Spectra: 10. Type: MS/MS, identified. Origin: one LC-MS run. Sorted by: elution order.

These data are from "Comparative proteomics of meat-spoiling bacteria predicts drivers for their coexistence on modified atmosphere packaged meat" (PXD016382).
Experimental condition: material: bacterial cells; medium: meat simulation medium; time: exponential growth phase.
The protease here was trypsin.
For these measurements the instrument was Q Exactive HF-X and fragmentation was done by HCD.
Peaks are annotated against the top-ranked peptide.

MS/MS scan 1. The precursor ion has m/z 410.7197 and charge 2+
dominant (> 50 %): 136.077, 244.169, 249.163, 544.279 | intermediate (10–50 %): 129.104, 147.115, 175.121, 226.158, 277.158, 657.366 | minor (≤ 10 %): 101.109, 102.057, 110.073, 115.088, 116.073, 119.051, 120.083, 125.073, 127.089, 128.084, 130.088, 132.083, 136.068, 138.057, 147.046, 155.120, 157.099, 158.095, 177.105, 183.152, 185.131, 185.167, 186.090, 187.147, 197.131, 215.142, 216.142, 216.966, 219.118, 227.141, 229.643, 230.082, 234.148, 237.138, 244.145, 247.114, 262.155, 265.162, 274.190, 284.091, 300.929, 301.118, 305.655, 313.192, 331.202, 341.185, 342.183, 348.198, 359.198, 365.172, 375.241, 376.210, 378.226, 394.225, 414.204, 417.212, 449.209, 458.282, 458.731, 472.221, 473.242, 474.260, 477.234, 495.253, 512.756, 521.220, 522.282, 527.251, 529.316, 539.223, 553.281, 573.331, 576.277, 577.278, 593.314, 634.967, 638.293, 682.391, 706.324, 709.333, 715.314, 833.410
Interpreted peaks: y1 +K (147.115) | y2 +P (244.169) | y3 +D (359.198) | y4 +N (473.242) | y5 +A (544.279) | y6 +I (657.366) | b2 +YI (277.158) | b3 +A (348.198) | y1-H2O (129.104) | y1-NH3 (130.088) | y2-H2O (226.158) | y2-NH3 (227.141) | y3-H2O (341.185) | y5-NH3 (527.251) | a2 (249.163) | int(AN-CO) (158.095) | int(IA) (185.131) | int(AN) (186.090) | int(ND) (230.082) | int(AND) (301.118) | int(IAND) (414.204) | immonium K (101.109) | immonium Y (136.077)
Call: YIANDPK - confident

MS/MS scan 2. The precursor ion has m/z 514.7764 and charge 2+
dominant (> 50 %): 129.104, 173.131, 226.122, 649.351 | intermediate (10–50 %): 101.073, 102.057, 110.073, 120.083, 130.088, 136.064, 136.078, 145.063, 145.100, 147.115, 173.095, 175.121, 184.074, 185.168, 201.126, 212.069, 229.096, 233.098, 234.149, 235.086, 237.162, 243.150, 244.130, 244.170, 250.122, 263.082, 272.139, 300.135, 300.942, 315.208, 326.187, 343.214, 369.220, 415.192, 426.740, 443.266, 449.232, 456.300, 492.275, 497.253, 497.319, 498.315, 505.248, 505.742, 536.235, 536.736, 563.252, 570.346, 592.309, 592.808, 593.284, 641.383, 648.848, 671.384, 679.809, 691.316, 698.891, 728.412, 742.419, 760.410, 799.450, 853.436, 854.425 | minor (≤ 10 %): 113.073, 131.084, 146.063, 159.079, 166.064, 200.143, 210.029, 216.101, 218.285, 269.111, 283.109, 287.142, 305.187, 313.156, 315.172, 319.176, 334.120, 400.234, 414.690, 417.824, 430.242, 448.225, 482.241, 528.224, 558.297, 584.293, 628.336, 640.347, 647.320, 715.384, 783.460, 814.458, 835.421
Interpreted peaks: y1 +R (175.121) | y3 +PA (343.214) | y4 +L (456.300) | y5 +N (570.346) | y6 +A (641.383) | y7 +S (728.412) | y8 +A (799.450) | y8(2+) (400.234) | b2 +NN (229.096) | b3 +A (300.135) | b9 (853.436) | y3-NH3 (326.187) | b2-NH3 (212.069) | b3-NH3 (283.109) | b9-H2O (835.421) | a3 (272.139)
Call: NNASANLPAR at M+1 - confident

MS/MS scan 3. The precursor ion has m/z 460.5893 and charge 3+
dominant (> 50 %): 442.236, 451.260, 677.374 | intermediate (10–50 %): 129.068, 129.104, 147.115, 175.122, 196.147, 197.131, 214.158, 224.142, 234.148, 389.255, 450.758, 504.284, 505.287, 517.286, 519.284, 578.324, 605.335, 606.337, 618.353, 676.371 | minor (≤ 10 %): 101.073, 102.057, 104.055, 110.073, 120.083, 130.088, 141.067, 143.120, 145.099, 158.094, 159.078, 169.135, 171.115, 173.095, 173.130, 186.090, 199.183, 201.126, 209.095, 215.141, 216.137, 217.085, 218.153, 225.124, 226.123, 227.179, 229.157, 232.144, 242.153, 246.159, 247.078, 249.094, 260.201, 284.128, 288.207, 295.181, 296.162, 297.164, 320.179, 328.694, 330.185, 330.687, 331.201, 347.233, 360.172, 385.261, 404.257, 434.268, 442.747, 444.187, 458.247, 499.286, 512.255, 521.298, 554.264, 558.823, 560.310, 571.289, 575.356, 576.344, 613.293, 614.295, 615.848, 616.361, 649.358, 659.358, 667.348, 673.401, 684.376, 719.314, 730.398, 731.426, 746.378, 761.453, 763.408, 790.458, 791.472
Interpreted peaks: y1 +K (147.115) | y2 +L (260.201) | y3 +S (347.233) | y4 +S (434.268) | y5 +S (521.298) | y6 +G (578.324) | y7 +A (649.358) | y8 +N (763.408) | b2 +SK (216.137) | b5 +VMA (517.286) | b6 +V (616.361) | b7 +N (730.398) | y1-H2O (129.104) | y1-NH3 (130.088) | y6-H2O (560.310) | y8-NH3 (746.378) | y10-H2O(2+) (458.247) | b5-H2O (499.286) | immonium M (104.055)
Call: SKVMAVNAGSSSLK at M+1 - probable

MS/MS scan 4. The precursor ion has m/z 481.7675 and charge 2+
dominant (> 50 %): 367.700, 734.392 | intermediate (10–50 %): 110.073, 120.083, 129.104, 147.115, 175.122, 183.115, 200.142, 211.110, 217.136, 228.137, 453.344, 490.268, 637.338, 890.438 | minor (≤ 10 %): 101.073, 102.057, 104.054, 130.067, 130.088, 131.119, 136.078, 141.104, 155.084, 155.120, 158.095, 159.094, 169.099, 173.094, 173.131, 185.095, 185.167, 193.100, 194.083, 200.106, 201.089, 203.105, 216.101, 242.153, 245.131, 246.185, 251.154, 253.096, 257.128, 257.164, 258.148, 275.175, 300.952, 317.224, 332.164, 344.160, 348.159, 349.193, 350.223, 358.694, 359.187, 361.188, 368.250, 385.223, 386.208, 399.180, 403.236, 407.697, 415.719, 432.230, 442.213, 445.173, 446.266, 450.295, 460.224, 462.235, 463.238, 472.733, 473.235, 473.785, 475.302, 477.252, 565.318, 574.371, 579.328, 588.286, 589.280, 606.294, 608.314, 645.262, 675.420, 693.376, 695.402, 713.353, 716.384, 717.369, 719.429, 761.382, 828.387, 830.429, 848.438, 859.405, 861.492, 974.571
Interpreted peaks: y1 +K (147.115) | y2 +Q (275.175) | y3 +Q (403.236) | y4 +S (490.268) | y5 +F (637.338) | y6 +P (734.392) | y6(2+) (367.700) | y7 +N (848.438) | b2 +LN (228.137) | y1-H2O (129.104) | y1-NH3 (130.088) | y2-H2O (257.164) | y2-NH3 (258.148) | y3-H2O (385.223) | y3-NH3 (386.208) | y6-H2O (716.384) | y6-NH3 (717.369) | y6-H2O(2+) (358.694) | y6-NH3(2+) (359.187) | y7-H2O (830.429) | y7-H2O(2+) (415.719) | b2-NH3 (211.110) | a2 (200.142) | int(SQ) (216.101) | int(PF-CO) (217.136) | int(PF) (245.131) | int(QQ) (257.128) | int(PFS) (332.164) | int(SQQ) (344.160) | int(PFSQ) (460.224) | int(PFSQQ) (588.286) | immonium Q (101.073) | immonium F (120.083)
Call: LNPFSQQK at M+1 - confident

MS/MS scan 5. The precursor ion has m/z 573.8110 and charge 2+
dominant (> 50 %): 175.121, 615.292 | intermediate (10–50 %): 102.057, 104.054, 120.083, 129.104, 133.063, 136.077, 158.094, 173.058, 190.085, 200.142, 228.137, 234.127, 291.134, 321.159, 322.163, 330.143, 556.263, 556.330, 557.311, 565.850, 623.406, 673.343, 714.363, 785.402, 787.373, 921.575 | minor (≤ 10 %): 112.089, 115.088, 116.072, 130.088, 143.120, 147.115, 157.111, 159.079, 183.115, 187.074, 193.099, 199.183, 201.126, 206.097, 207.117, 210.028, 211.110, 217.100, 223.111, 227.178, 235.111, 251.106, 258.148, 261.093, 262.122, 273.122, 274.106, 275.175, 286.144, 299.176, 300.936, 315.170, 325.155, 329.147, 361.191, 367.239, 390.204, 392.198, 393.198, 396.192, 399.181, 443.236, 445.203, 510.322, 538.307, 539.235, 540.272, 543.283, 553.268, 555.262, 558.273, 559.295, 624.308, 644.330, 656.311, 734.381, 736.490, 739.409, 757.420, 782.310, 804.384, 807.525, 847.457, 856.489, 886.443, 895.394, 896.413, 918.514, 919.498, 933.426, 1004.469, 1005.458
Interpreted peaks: y1 +N (133.063) | y2 +G (190.085) | y3 +T (291.134) | y4 +V (390.204) | b2 +AK (200.142) | b3 +D (315.170) | b5 +ID (543.283) | b6 +T (644.330) | b7 +I (757.420) | b8 +V (856.489) | y2-NH3 (173.058) | y3-H2O (273.122) | y3-NH3 (274.106) | b2-NH3 (183.115) | b7-H2O (739.409)
Call: AKDIDTIVTGN - probable

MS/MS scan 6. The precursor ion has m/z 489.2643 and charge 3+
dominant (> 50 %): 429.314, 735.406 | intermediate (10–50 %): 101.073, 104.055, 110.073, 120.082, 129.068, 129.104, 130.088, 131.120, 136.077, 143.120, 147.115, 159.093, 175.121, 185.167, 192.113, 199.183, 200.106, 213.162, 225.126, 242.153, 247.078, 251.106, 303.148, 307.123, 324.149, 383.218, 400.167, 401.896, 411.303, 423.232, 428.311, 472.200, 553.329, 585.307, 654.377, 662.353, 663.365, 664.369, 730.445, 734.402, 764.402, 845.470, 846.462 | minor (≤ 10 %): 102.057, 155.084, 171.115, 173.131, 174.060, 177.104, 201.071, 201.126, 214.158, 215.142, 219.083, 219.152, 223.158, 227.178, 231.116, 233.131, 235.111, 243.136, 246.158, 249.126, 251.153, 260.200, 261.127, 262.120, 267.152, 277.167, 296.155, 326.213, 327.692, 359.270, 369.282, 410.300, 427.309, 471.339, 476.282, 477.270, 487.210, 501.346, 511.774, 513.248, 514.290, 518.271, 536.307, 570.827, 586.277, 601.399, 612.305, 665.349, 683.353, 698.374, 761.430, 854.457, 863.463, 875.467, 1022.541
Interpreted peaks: y1 +R (175.121) | y2 +A (246.158) | y3 +H (383.218) | y3(2+) (192.113) | y5 +GI (553.329) | y5(2+) (277.167) | y6 +T (654.377) | y6(2+) (327.692) | y8 +AE (854.457) | y9(2+) +V (477.270) | y11(3+) +HI (401.896) | b3 +DFH (400.167) | b4 +I (513.248) | b6 +VA (683.353) | y5-NH3 (536.307) | b6-H2O (665.349) | a2 (235.111) | immonium E (102.057) | immonium H (110.073) | immonium F (120.082)
Call: DFHIVAETGIHAR - probable

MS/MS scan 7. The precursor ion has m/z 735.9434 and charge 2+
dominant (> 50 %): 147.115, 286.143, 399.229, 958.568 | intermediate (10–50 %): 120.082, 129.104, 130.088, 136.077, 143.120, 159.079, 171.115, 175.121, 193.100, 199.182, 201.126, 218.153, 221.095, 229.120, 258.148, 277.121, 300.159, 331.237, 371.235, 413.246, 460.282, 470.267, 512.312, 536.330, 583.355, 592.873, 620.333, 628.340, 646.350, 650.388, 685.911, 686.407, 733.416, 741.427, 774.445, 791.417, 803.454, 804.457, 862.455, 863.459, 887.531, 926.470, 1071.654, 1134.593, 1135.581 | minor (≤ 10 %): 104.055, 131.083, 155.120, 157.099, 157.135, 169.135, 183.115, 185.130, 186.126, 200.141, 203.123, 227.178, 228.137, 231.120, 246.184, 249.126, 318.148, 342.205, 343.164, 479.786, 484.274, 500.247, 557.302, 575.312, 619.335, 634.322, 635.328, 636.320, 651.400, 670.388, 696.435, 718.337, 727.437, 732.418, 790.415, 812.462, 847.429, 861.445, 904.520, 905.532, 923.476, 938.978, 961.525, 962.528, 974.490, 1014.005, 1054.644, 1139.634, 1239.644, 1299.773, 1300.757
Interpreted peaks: y1 +K (147.115) | y2 +A (218.153) | y3 +L (331.237) | y4 +E (460.282) | y5 +D (575.312) | y6 +A (646.350) | y7 +K (774.445) | y8 +L (887.531) | y9 +A (958.568) | y9(2+) (479.786) | y10 +I (1071.654) | y10(2+) (536.330) | y11(2+) +L (592.873) | y12 +D (1299.773) | y12(2+) (650.388) | y13(2+) +A (685.911) | b2 +VA (171.115) | b3 +D (286.143) | b4 +L (399.229) | b5 +I (512.312) | b6 +A (583.355) | b7 +L (696.435) | b11 (1139.634) | y1-H2O (129.104) | y1-NH3 (130.088) | y2-H2O (200.141) | y2-NH3 (201.126) | y5-H2O (557.302) | y6-H2O (628.340) | a2 (143.120) | a3 (258.148) | a4 (371.235) | int(IA-CO) (157.135) | int(IA) (185.130) | int(LI-CO) (199.182) | int(LI) (227.178) | int(DL) (229.120) | int(ADL) (300.159) | int(DLI) (342.205) | int(ADLI) (413.246) | y13(2+) iso1 (686.407)
Call: VADLIALKADELAK at M+1 - confident

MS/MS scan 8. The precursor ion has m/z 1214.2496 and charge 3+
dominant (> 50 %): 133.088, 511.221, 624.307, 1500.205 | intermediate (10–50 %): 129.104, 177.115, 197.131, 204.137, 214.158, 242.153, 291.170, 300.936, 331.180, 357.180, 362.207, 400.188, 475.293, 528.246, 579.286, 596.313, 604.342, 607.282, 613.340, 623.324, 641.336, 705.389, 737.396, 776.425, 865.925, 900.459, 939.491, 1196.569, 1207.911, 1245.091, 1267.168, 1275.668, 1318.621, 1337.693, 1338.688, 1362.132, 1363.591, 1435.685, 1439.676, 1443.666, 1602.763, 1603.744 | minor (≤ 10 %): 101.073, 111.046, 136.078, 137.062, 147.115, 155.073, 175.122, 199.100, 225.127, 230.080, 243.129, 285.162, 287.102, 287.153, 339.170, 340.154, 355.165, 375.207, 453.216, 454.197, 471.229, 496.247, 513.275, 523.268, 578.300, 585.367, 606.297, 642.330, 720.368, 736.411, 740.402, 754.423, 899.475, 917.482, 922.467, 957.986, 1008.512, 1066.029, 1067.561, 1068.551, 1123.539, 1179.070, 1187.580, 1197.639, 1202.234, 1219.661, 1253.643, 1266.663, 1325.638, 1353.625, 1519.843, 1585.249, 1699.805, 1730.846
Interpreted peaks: y1 +K (147.115) | y2 +G (204.137) | y3 +S (291.170) | y4 +A (362.207) | y5 +I (475.293) | y6 +E (604.342) | y7 +T (705.389) | y8 +A (776.425) | y9 +Y (939.491) | y10 +Q (1067.561) | y12 +EE (1325.638) | y13 +N (1439.676) | y14 +Y (1602.763) | y15 +K (1730.846) | y15(2+) (865.925) | y16(2+) +I (922.467) | y17(2+) +A (957.986) | y18(2+) +T (1008.512) | y19(2+) +D (1066.029) | y20(2+) +D (1123.539) | y21(2+) +Q (1187.580) | y22(2+) +D (1245.091) | y23(2+) +F (1318.621) | y24(2+) +S (1362.132) | y25(2+) +Y (1443.666) | y26(2+) +L (1500.205) | y28(2+) +GI (1585.249) | y30(2+) +DN (1699.805) | b2 +QL (242.153) | b3 +D (357.180) | b4 +N (471.229) | b5 +G (528.246) | b6 +I (641.336) | b7 +L (754.423) | b8 +Y (917.482) | y1-H2O (129.104) | y21-NH3(2+) (1179.070) | y24-NH3(2+) (1353.625) | b2-NH3 (225.127) | b3-H2O (339.170) | b3-NH3 (340.154) | b4-H2O (453.216) | b4-NH3 (454.197) | b5-NH3 (511.221) | b6-H2O (623.324) | b6-NH3 (624.307) | b7-H2O (736.411) | b7-NH3 (737.396) | b8-H2O (899.475) | b8-NH3 (900.459) | a1 (101.073) | a2 (214.158) | a6 (613.340) | prec-H2O(3+) (1207.911) | int(DN) (230.080) | int(DNG) (287.102) | int(LDNG) (400.188) | immonium Y (136.078)
Call: QLDNGILYSFDQDDTAIKYNEEQYATEIASGK at M+1 - confident

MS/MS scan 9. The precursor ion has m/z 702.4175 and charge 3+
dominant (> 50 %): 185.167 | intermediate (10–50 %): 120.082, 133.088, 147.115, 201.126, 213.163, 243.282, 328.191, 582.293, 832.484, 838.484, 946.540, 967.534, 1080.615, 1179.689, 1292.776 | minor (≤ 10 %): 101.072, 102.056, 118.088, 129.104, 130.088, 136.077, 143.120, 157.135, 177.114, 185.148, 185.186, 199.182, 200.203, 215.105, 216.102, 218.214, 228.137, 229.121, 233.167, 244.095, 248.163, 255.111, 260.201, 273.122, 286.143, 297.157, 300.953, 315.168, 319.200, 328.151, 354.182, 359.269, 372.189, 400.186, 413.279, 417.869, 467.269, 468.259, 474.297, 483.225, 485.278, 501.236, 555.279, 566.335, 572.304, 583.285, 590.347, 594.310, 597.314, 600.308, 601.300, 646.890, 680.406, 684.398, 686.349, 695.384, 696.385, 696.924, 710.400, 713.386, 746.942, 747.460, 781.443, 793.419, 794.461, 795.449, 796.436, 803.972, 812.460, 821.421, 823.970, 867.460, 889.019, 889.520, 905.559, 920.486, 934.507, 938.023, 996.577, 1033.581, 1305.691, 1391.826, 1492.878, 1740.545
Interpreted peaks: y1 +K (147.115) | y2 +I (260.201) | y3 +V (359.269) | y4 +D (474.297) | y7 +HNL (838.484) | y8 +E (967.534) | y9 +I (1080.615) | y10 +V (1179.689) | y10(2+) (590.347) | y11 +I (1292.776) | y11(2+) (646.890) | y12 +V (1391.826) | y13 +T (1492.878) | y13(2+) (746.942) | y14(2+) +N (803.972) | y15(2+) +G (832.484) | y16(2+) +L (889.019) | y17(2+) +D (946.540) | b2 +LV (213.163) | b3 +D (328.191) | b7 (713.386) | b8 +V (812.460) | y1-H2O (129.104) | y1-NH3 (130.088) | y6-NH3 (684.398) | y14-NH3(2+) (795.449) | y15-NH3(2+) (823.970) | y17-NH3(2+) (938.023) | b7-H2O (695.384) | a2 (185.167) | int(TV) (201.126) | int(VD) (215.105) | int(NT) (216.102) | int(NL) (228.137) | int(DL) (229.121) | int(GNT-H2O) (255.111) | int(GNT) (273.122) | int(DLG) (286.143) | int(NTV-H2O) (297.157) | int(NTV) (315.168) | int(GNTV) (372.189) | int(DLGN) (400.186) | int(TVIV) (413.279) | immonium E (102.056) | b7-H2O iso1 (696.385) | y16(2+) iso1 (889.520)
Call: LVDLGNTVIVIEHNLDVIK at M+1 - confident

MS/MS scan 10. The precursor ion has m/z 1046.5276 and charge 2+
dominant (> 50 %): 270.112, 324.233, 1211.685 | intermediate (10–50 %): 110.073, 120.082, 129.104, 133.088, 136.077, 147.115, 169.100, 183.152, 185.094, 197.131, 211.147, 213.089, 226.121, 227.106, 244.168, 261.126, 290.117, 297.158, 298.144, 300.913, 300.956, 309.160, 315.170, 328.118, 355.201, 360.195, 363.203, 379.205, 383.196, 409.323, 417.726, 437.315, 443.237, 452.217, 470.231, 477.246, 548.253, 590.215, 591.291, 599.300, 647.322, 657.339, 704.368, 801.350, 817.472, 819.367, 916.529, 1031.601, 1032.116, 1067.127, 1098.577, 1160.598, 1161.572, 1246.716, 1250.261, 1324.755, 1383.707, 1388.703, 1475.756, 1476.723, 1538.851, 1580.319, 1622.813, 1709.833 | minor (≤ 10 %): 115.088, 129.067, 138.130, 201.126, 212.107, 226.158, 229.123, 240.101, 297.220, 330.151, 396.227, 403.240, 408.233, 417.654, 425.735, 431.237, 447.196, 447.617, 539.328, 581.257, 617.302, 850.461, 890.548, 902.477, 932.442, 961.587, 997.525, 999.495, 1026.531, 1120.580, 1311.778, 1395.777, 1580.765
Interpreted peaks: y3 +STR (363.203) | y5 +GG (477.246) | y6 +N (591.291) | y7 +L (704.368) | y8 +I (817.472) | y9 +V (916.529) | y11 +DE (1160.598) | y13 +DI (1388.703) | y14 +S (1475.756) | y15 +F (1622.813) | y16 +S (1709.833) | b2 +[+26.0157]-DA (213.089) | b3 +G (270.112) | b4 +L (383.196) | b5 +S (470.231) | b6 +F (617.302) | b8 +SD (819.367) | b9 +I (932.442) | b5-H2O (452.217) | b8-H2O (801.350) | a2 (185.094) | a4 (355.201) | immonium F (120.082)
Call: [+26.0157]-DAGLSFSDIDEVILNGGSTR - probable